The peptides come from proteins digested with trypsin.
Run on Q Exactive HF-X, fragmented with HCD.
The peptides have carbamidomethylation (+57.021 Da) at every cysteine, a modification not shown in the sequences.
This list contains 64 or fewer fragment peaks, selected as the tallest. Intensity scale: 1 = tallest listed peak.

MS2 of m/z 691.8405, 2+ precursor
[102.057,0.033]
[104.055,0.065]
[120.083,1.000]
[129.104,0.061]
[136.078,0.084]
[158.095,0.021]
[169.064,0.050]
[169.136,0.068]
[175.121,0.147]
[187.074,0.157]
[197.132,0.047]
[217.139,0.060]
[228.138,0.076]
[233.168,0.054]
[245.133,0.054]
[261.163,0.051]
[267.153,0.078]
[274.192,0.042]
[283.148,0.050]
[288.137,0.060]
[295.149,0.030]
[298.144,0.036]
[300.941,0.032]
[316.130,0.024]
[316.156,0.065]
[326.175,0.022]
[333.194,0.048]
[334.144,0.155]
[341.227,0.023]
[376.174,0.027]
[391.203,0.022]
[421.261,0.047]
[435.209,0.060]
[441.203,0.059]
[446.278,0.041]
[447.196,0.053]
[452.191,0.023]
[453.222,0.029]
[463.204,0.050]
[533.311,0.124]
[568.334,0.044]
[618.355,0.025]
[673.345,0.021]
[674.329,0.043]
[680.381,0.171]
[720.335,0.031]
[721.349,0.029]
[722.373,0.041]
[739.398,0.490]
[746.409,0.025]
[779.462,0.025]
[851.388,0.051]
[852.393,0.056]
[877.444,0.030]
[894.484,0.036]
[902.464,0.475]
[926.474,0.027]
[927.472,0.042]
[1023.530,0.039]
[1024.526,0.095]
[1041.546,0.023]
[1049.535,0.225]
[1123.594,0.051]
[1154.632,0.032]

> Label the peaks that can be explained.
175.121: y1 +R | 274.192: y2 +V | 421.261: y3 +F | 568.334: y4 +F | 739.398: y6 +GN | 902.464: y7 +Y | 1049.535: y8 +F | 187.074: b2 +EG | 334.144: b3 +F | 158.095: y1-NH3 | 722.373: y6-NH3 | 169.064: b2-H2O | 316.130: b3-H2O | 463.204: b4-H2O | 102.057: a1 | 267.153: FF-CO internal | 295.149: FF internal | 120.083: F immonium | 136.078: Y immonium

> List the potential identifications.
EGFFYGNFFVR
Posterior probability: 0.99
Apparently also in the isolation window: FIVFMQGCLLR [z=2] - 261.163: b2 | 746.409: y6 | 877.444: y7 | 1024.526: y8 | 1123.594: y9